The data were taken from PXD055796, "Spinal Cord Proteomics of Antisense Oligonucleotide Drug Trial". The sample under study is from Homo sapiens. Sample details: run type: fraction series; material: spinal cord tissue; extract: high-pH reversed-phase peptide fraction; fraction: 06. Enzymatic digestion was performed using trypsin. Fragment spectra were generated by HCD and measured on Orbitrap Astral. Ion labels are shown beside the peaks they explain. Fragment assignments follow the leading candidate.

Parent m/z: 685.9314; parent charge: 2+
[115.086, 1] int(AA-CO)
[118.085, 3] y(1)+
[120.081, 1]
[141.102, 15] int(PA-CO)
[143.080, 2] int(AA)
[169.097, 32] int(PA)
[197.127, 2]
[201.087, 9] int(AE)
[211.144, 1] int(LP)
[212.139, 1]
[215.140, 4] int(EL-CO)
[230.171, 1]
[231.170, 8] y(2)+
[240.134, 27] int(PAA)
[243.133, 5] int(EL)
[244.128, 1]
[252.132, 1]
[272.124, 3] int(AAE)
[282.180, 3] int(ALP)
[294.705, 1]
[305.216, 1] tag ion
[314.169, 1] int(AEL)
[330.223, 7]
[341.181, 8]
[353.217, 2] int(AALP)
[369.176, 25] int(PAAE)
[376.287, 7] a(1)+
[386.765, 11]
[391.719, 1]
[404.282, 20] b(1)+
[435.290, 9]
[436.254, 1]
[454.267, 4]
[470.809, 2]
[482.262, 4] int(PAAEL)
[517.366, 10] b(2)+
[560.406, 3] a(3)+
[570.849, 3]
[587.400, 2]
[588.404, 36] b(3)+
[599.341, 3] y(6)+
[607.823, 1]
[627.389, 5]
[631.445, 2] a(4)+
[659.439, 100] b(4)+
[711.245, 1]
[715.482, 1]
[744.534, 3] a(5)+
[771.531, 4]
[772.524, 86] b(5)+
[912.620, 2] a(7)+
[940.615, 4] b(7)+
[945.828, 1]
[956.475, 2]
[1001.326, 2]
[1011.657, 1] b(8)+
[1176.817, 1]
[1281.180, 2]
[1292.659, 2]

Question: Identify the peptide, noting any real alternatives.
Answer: [+304.2071]-VLAALPAAELV 0.99

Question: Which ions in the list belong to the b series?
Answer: b1, b2, b3, b4, b5, b7 and b8.

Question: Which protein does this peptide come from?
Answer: F-box only protein 2 (FBXO2, Q9UK22), residues 58 to 68.

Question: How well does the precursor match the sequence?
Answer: The calculated m/z comes out at 685.9325, for an error of -1.7 ppm.